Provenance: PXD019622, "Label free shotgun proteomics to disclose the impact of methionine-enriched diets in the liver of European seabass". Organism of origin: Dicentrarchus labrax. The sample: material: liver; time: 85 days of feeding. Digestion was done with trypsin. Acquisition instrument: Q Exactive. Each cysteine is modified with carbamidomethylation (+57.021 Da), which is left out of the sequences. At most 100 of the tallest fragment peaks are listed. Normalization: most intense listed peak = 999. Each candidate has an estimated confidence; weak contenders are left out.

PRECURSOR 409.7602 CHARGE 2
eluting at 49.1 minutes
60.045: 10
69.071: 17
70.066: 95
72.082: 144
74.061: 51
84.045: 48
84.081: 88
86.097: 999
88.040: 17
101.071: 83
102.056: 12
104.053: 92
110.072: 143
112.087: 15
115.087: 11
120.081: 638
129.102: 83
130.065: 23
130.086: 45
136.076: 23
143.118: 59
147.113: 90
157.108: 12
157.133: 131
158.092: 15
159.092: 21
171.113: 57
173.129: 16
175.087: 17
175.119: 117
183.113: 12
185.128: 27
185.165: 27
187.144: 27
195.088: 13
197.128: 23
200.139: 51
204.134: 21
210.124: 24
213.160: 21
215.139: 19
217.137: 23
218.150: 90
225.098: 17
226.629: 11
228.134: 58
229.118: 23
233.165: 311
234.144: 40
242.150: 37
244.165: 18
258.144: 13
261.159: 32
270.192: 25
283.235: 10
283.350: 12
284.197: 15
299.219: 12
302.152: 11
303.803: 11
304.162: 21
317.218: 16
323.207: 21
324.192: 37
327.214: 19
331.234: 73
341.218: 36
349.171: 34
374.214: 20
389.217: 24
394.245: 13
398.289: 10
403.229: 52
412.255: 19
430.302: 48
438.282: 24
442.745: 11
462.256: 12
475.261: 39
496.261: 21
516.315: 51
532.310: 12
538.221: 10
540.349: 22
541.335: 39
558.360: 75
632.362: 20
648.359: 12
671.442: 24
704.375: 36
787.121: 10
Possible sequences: {"FIQVIAK": "99%"}
Mods: none
Monoisotopic mass: 817.5062 Da
Explained intensity: 62%
Species: Dicentrarchus labrax
Measured neutral mass: 817.506 Da
Stretches of unproven order: none
Annotated peaks:
72.082,immonium V
84.045,immonium Q-NH3
84.081,immonium K-NH3
86.097,immonium L/I
101.071,immonium Q
120.081,immonium F
129.102,y1-H2O
130.086,y1-NH3
147.113,y1
185.165,internal VI-CO
200.139,y2-H2O
213.160,internal VI
218.150,y2
228.134,internal QV
233.165,a2
261.159,b2
284.197,internal VIA
331.234,y3
341.218,internal IQV
389.217,b3
412.255,internal QVIA
430.302,y4
541.335,y5-NH3
558.360,y5
671.442,y6
Further peaks fit a co-eluting peptide: ALGLIDSK, 2+, precursor 408.74. Ions: b2 185.128, y2 234.144, b3 242.150, y3 349.171, y4 462.256, y6 632.362